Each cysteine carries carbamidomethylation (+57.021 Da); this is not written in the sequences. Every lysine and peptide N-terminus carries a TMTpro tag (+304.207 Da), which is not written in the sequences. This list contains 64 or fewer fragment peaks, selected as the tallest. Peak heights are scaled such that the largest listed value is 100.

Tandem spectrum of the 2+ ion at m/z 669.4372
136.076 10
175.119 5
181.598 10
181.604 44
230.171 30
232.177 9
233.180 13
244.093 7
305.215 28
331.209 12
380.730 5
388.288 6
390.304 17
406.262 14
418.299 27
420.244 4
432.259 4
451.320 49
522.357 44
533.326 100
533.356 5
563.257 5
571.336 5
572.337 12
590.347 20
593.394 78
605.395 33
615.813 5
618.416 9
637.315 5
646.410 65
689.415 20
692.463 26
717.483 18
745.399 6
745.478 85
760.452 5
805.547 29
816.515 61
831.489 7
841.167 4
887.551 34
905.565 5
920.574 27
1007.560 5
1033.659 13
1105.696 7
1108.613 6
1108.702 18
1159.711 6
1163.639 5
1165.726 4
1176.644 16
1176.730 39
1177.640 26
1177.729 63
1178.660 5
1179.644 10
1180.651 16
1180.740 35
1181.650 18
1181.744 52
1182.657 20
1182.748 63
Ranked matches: {"LDLVAAK": "99%"}
Mods: only the fixed ones; Chemical formula: C49[13C]14H110N10[15N]4O16; Intensity explained: 49%; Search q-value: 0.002; Observed mass: 1336.860 Da; Termini: one end was not made by the enzyme
Peak labels:
305.215: intact tag
390.304: a1
418.299: b1
451.320: y1
522.357: y2
533.326: b2
593.394: y3
618.416: a3
646.410: b3
692.463: y4
717.483: a4
745.478: b4
805.547: y5
816.515: b5
887.551: b6
920.574: y6

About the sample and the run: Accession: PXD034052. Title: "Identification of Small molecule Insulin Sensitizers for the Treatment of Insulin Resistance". The sample was sourced from Mus musculus. Sample conditions: multiplex: pooled TMTpro-16plex channels of mixed experimental conditions. The peptides come from proteins digested with trypsin. Fragment spectra were generated by HCD and measured on Orbitrap Eclipse.